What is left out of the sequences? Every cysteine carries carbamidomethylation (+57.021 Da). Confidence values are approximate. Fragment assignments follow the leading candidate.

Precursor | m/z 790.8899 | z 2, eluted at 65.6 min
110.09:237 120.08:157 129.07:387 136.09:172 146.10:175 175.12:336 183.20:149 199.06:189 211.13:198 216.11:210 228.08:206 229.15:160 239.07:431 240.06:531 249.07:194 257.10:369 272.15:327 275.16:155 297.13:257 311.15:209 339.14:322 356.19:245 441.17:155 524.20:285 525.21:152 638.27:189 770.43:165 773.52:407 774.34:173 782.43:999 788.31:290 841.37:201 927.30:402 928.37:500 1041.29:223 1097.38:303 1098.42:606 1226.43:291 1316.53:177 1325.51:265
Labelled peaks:
y1 +R	175.12
y5	638.27
y8 +SAM	927.30
y10 +GL	1097.38
b2 +QQ	257.10
b3 +V	356.19
b2-18	239.07
b2-17	240.06
b3-17	339.14
b5-17	524.20
imm F	120.08
Ranked matches:
  QQVQGLSAMGQMFR - good, 90%
Modifications: none | Molecular formula: C66H109N21O20S2 | Error: +3.4 ppm | Explained intensity: 31% | Bond coverage: 6 of 13 | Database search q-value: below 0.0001 | Observed mass: 1579.765 Da | Order not fixed by the main ion series: G5-L6, S7-M9, G10-F13

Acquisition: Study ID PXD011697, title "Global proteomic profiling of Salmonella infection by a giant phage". The sample derives from Salmonella phage SPN3US. Conditions of this sample: material: cells; medium: M9CA medium with glucose. Proteolysis: trypsin. MS/MS acquired on Orbitrap Fusion Lumos. Fragments were measured at unit resolution, so match them within 0.5 m/z.